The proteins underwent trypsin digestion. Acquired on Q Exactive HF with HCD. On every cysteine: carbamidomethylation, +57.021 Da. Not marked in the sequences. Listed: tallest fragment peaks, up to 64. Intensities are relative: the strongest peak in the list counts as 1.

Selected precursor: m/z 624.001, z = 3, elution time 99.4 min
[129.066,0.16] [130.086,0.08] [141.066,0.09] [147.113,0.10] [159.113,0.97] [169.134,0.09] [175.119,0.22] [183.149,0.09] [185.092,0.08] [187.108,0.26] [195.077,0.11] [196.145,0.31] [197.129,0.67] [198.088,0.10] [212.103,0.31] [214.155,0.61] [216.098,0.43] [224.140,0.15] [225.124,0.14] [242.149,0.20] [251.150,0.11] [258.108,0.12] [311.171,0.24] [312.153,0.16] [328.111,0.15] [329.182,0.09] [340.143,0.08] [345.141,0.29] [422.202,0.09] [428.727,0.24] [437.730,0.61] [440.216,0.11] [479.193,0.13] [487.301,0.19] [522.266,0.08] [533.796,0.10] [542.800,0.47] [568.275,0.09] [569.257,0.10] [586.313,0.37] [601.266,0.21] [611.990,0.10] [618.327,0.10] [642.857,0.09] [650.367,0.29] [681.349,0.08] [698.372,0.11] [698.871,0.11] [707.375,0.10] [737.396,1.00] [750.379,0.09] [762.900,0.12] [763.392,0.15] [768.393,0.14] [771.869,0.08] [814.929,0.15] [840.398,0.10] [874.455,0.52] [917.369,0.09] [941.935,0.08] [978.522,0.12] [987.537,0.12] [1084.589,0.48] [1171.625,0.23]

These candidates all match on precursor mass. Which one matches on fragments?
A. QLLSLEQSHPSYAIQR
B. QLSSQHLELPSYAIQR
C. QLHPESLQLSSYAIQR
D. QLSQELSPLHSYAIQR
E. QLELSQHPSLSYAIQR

Select D (QLSQELSPLHSYAIQR). Per candidate, the matched b and y ions number 6 for A, 7 for B, 6 for C, 16 for D and 8 for E.

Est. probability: 99%
Annotation: 175.119 is y1+; 185.092 is int. SP; 198.088 is int. SQ-H2O; 214.155 is a2+; 216.098 is int. SQ; 224.140 is b2-H2O+; 225.124 is b2-NH3+; 242.149 is b2+; 251.150 is int. LH; 258.108 is int. QE; 311.171 is b3-H2O+; 312.153 is b3-NH3+; 329.182 is b3+; 345.141 is int. SQE; 428.727 is y7-H2O++; 437.730 is y7++; 440.216 is b4-NH3+; 487.301 is y4+; 533.796 is y9-H2O++; 542.800 is y9++; 568.275 is b5-H2O+; 569.257 is b5-NH3+; 586.313 is y10++; 618.327 is p-NH3+++; 642.857 is y11++; 650.367 is y5+; 681.349 is b6-H2O+; 698.372 is y12-H2O++; 698.871 is y12-NH3++; 707.375 is y12++; 737.396 is y6+; 762.900 is y13-NH3++; 768.393 is b7-H2O+; 814.929 is y14++; 874.455 is y7+; 978.522 is b9-H2O+; 987.537 is y8+; 1084.589 is y9+; 1171.625 is y10+